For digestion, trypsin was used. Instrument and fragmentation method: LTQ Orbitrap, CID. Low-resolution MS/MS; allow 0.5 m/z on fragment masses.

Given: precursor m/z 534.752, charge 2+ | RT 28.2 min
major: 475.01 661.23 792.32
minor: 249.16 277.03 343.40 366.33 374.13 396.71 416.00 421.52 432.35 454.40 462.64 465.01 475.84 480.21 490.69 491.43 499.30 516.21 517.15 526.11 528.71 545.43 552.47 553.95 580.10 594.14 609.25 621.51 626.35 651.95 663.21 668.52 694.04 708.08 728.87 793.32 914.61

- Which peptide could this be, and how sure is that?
  YIMWNEGR (very strong, 98%)

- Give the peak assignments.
  792.32 y6; 475.01 y4; 661.23 y5; 249.16 a2; 793.32 y6 iso1; 396.71 y6^2; 277.03 b2; 708.08 b5; 475.84 y4 iso1; 594.14 b4